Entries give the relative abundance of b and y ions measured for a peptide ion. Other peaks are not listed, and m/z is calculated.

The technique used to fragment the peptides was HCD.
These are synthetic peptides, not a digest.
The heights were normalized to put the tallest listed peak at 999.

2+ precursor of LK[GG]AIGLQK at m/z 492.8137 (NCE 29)
mz[629.398]=999[y6] mz[445.277]=350[y4] mz[147.113]=320[y1] mz[436.272]=260[y7 2+] mz[558.361]=240[y5] mz[427.266]=210[b3] mz[356.229]=200[b2] mz[871.536]=190[y7] mz[710.456]=180[b6] mz[275.171]=160[y2]
mz[597.372]=160[b5] mz[540.350]=100[b4] mz[838.515]=80[b7] mz[388.255]=50[y3] mz[355.732]=20[b6 2+]

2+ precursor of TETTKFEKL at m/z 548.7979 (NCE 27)
mz[866.498]=999[y7] mz[231.098]=809[b2] mz[433.753]=300[y7 2+] mz[837.399]=280[b7] mz[765.451]=240[y6] mz[260.197]=190[y2] mz[483.251]=170[b8 2+] mz[536.308]=140[y4] mz[498.274]=120[y8 2+] mz[664.403]=110[y5]
mz[332.145]=100[b3] mz[132.102]=90[y1] mz[708.356]=60[b6] mz[965.494]=60[b8] mz[995.541]=60[y8] mz[389.239]=40[y3] mz[561.288]=40[b5] mz[332.705]=20[y5 2+] mz[433.193]=20[b4]

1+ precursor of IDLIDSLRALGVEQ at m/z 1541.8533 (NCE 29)
mz[1313.742]=999[y12] mz[972.547]=849[y9] mz[1395.784]=270[b13] mz[926.531]=100[b8] mz[997.568]=40[b9] mz[1110.652]=40[b10] mz[1167.673]=40[b11] mz[885.515]=30[y8] mz[342.202]=20[b3] mz[570.313]=20[b5]
mz[772.431]=20[y7] mz[1087.574]=20[y10] mz[770.429]=10[b7]

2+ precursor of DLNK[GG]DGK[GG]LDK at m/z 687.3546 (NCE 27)
mz[573.299]=999[y8 2+] mz[789.410]=869[y6] mz[674.383]=649[y5] mz[585.299]=300[b4] mz[1031.548]=270[y7] mz[1145.591]=240[y8] mz[375.224]=230[y3] mz[262.140]=210[y2] mz[629.841]=210[y9 2+] mz[229.118]=200[b2]
mz[516.278]=200[y7 2+] mz[147.113]=190[y1] mz[999.485]=130[b7]

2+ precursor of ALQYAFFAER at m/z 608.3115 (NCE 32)
mz[903.436]=999[y7] mz[740.373]=709[y6] mz[669.336]=519[y5] mz[1031.495]=370[y8] mz[522.267]=350[y4] mz[185.128]=270[b2] mz[313.187]=250[b3] mz[375.199]=180[y3] mz[175.119]=150[y1] mz[304.162]=50[y2]
mz[476.250]=40[b4] mz[335.171]=20[y5 2+] mz[547.287]=10[b5]

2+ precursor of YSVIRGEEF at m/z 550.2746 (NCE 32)
mz[166.086]=999[y1] mz[936.479]=619[y8] mz[849.446]=500[y7] mz[750.378]=350[y6] mz[934.463]=280[b8] mz[251.103]=170[b2] mz[637.294]=130[y5] mz[619.356]=50[b5] mz[350.171]=20[b3]

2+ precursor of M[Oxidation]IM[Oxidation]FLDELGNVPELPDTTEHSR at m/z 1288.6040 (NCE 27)
mz[1281.607]=999[y11] mz[942.428]=416[y8] mz[1295.601]=305[b11] mz[1551.740]=166[y14] mz[730.348]=111[y6] mz[1055.512]=111[y9] mz[555.231]=83[b4] mz[783.342]=83[b6] mz[912.384]=83[b7] mz[1025.468]=83[b8]
mz[1196.533]=83[b10] mz[1380.675]=83[y12] mz[262.151]=55[y2] mz[399.210]=55[y3] mz[408.162]=55[b3] mz[668.315]=55[b5] mz[1158.544]=55[y20 2+] mz[1494.718]=55[y13] mz[1664.824]=55[y15] mz[1085.027]=28[y19 2+]
mz[1793.866]=28[y16] mz[1908.893]=28[y17]

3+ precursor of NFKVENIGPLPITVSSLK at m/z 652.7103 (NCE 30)
mz[844.514]=999[y8] mz[422.761]=380[y8 2+] mz[902.473]=340[b8] mz[732.367]=240[b6] mz[634.377]=200[y6] mz[1054.651]=200[y10] mz[451.740]=80[b8 2+] mz[1111.672]=80[y11] mz[747.461]=70[y7] mz[434.261]=60[y4]
mz[957.598]=60[y9] mz[500.267]=50[b9 2+] mz[533.329]=40[y5] mz[366.687]=30[b6 2+] mz[390.214]=30[b3] mz[489.282]=30[b4] mz[527.829]=30[y10 2+] mz[618.325]=30[b5] mz[147.113]=20[y1] mz[347.229]=20[y3]
mz[479.303]=20[y9 2+] mz[260.197]=10[y2] mz[556.340]=10[y11 2+] mz[999.526]=10[b9]

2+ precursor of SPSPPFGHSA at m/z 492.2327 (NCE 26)
mz[712.341]=999[y7] mz[185.092]=599[b2] mz[356.674]=569[y7 2+] mz[615.289]=509[y6] mz[799.373]=470[y8] mz[272.124]=270[b3] mz[448.717]=270[y9 2+] mz[400.190]=190[y8 2+] mz[177.087]=70[y2] mz[308.148]=50[y6 2+]
mz[314.146]=40[y3] mz[371.167]=40[y4] mz[518.236]=40[y5] mz[369.177]=30[b4] mz[404.193]=30[b8 2+] mz[447.709]=30[b9 2+] mz[807.378]=30[b8]

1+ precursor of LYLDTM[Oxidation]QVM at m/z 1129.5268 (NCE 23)
mz[980.476]=999[b8] mz[881.407]=380[b7] mz[753.349]=210[b6] mz[853.379]=180[y7] mz[524.221]=150[y4] mz[625.268]=100[y5] mz[740.295]=90[y6] mz[606.313]=40[b5]

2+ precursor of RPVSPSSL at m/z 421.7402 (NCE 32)
mz[440.262]=999[b4] mz[132.102]=799[y1] mz[624.346]=759[b6] mz[711.378]=669[b7] mz[219.134]=619[y2] mz[353.230]=250[b3] mz[254.161]=70[b2] mz[403.219]=70[y4] mz[312.677]=30[b6 2+]

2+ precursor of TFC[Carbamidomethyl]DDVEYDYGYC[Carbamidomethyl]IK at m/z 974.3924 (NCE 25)
mz[1210.509]=999[y9] mz[1081.466]=779[y8] mz[850.334]=509[y13 2+] mz[918.403]=500[y7] mz[640.312]=390[y5] mz[803.376]=350[y6] mz[420.228]=280[y3] mz[639.208]=250[b5] mz[738.276]=220[b6] mz[249.123]=210[b2]
mz[1309.577]=210[y10] mz[1539.631]=170[y12] mz[867.319]=160[b7] mz[409.154]=150[b3] mz[1424.604]=120[y11] mz[524.181]=110[b4] mz[583.291]=110[y4] mz[147.113]=100[y1] mz[1699.661]=100[y13] mz[260.197]=70[y2]
mz[923.869]=60[y14 2+] mz[1030.382]=60[b8] mz[1145.409]=60[b9] mz[1308.473]=30[b10] mz[1365.494]=20[b11]

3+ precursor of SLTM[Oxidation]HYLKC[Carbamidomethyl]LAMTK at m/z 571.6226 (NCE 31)
mz[756.872]=999[y12 2+] mz[632.831]=440[y10 2+] mz[201.123]=340[b2] mz[147.113]=240[y1] mz[723.353]=240[y6] mz[248.160]=190[y2] mz[706.348]=190[y11 2+] mz[563.322]=160[y5] mz[851.448]=160[y7] mz[450.238]=150[y4]
mz[862.413]=120[b7] mz[379.201]=100[y3] mz[426.228]=100[y7 2+] mz[564.301]=100[y9 2+] mz[964.532]=100[y8] mz[1127.595]=100[y9] mz[749.329]=50[b6] mz[667.833]=40[b11 2+] mz[362.180]=30[y6 2+] mz[575.773]=30[b9 2+]
mz[733.354]=30[b12 2+]

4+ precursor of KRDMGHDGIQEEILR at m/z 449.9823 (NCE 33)
mz[449.203]=999[b8 2+] mz[401.287]=659[y3] mz[288.203]=639[y2] mz[175.119]=609[y1] mz[505.745]=589[b9 2+] mz[530.330]=380[y4] mz[659.372]=300[y5] mz[569.775]=250[b10 2+] mz[420.693]=190[b7 2+] mz[634.296]=120[b11 2+]
mz[299.805]=60[b8 3+] mz[400.230]=50[b3] mz[450.761]=50[y7 2+] mz[698.817]=40[b12 2+] mz[201.147]=30[y3 2+] mz[725.351]=30[b6] mz[787.431]=30[y6] mz[840.378]=30[b7] mz[897.400]=30[b8] mz[200.619]=20[b3 2+]
mz[280.798]=20[b7 3+] mz[380.186]=20[b10 3+] mz[588.292]=20[b5] mz[699.346]=20[y12 2+] mz[285.203]=10[b2] mz[1010.484]=10[b9]